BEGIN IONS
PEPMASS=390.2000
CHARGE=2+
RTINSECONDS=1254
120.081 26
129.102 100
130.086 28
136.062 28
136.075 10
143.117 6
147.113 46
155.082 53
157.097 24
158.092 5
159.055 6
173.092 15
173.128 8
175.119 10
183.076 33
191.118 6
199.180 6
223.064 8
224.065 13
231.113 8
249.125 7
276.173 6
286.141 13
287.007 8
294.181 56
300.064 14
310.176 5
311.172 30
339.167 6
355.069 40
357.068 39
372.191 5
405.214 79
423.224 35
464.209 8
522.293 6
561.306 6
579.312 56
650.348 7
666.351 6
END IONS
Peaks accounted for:
- y1+, 147.113
- y2+, 294.181
- y3+, 423.224
- y4+, 522.293
- y5+, 579.312
- y6+, 650.348
- y1-H2O+, 129.102
- y1-NH3+, 130.086
- y2-H2O+, 276.173
- y3-H2O+, 405.214
- y5-H2O+, 561.306
- b2-H2O+, 183.076
- b4-H2O+, 339.167
- a2+, 173.092
- GV internal, 157.097
- GVE internal, 286.141
- imm F, 120.081
Candidate: EAGVEFK
Estimated confidence: 0.99
Competing matches: n/a
PTMs: none
Chemical formula: C35H54N8O12
Calculated mass: 778.3861 Da
Matched intensity: 62%
Cleavages seen: 6 of 6
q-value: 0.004
Order not fixed by the main ion series: none

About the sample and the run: Digestion: trypsin. Tandem mass spectra were obtained on Q Exactive HF by means of HCD fragmentation.